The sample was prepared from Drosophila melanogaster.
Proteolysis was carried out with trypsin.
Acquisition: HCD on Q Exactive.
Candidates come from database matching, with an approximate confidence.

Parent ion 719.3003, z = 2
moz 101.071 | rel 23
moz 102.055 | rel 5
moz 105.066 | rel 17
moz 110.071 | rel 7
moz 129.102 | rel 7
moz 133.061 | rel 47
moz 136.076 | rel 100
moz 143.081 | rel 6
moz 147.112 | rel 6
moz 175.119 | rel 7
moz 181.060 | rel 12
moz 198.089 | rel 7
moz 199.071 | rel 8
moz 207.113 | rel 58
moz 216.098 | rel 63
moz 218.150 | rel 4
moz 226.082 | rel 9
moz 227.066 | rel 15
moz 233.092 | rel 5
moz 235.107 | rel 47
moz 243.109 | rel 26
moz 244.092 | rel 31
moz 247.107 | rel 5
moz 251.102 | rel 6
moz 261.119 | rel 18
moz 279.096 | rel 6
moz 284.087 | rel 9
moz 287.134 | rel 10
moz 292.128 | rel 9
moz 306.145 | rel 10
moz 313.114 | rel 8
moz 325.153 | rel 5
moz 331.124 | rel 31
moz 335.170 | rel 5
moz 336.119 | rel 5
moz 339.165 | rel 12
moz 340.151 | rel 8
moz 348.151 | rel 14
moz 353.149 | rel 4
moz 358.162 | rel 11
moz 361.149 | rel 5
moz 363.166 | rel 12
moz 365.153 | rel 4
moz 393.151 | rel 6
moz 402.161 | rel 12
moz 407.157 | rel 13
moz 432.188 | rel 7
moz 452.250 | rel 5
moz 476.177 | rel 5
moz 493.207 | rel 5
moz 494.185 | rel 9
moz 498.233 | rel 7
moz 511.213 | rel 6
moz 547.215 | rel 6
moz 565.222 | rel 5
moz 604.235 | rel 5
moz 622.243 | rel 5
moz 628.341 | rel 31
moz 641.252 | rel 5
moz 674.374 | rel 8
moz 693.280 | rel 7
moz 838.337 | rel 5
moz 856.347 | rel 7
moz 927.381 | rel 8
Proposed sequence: AYAGYDSQAYSQN
Confidence: very strong
Theoretical neutral mass: 1436.5844 Da
Precursor mass error: +1.1 ppm
Bonds covered: 9 of 12
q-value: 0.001
Neutral mass: 1436.586 Da
Order not shown by the fragments: A1-Y2, Y5-D6, S7-Q8
Assignments:
- immonium Q, 101.07
- y1, 133.06
- immonium Y, 136.08
- int SQ-H2O, 198.09
- a2, 207.11
- int SQ, 216.10
- int YS-H2O, 233.09
- b2, 235.11
- y2-H2O, 243.11
- y2-NH3, 244.09
- int YS, 251.10
- y2, 261.12
- int YD, 279.10
- int SQA, 287.13
- int YAG, 292.13
- b3, 306.15
- y3-NH3, 331.12
- a4, 335.17
- int GYD, 336.12
- y3, 348.15
- b4, 363.17
- int DSQA, 402.16
- int AGYD, 407.16
- y4-H2O, 493.21
- y4-NH3, 494.19
- y4, 511.21
- y5-NH3, 565.22
- b6, 641.25
- y6-NH3, 693.28
- b8-H2O, 838.34
- b8, 856.35
- b9, 927.38